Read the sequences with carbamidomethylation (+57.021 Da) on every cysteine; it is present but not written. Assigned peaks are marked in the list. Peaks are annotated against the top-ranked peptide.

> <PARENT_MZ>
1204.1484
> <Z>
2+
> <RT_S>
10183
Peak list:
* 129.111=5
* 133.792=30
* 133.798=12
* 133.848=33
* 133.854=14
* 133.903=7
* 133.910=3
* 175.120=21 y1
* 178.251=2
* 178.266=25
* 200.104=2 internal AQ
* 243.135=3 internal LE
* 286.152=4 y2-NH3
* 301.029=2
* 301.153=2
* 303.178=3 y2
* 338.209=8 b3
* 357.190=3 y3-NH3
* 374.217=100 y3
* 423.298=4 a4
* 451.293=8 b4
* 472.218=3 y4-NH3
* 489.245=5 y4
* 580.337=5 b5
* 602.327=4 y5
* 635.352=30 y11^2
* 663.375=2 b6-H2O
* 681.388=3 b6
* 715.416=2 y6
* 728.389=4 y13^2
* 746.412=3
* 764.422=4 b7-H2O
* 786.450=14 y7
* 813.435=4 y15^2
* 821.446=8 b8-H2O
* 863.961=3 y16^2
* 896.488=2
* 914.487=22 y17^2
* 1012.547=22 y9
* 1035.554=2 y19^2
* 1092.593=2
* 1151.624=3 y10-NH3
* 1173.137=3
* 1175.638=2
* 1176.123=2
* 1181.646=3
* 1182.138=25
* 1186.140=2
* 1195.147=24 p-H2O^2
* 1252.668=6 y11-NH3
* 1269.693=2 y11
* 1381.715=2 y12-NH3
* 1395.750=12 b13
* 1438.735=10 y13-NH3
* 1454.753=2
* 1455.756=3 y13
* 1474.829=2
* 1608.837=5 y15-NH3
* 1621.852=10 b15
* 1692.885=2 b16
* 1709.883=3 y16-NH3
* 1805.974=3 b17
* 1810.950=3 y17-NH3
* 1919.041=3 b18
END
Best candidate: [-17.0265]-QILLETTGLGETRPEAIIDAQR, 0.99
Modifications: cyclisation to pyroglutamate on the N-terminus; Molecular formula: C104H175N29O36; Mass error: +2.8 ppm; Cleavages seen: 15 of 21; Protein: Methanol dehydrogenase regulator MoxR-like protein (RHE_CH03052, Q2K5R7); Stretches of unproven order: Q1-L3, G8-L9, G10-E11, T12-R13, P14-E15

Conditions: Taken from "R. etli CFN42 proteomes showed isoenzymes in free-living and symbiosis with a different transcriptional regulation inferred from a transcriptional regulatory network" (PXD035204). Sample from Rhizobium etli CFN 42. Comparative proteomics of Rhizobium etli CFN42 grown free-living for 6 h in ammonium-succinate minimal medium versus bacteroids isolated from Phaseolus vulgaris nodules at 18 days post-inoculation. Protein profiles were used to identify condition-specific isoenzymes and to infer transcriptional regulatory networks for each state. Sample details: strain: CFN42; material: bacteroids from root nodules; setting: symbiosis with Phaseolus vulgaris; time: 18 days post-inoculation. For digestion, trypsin was used. Setup: LTQ, HCD.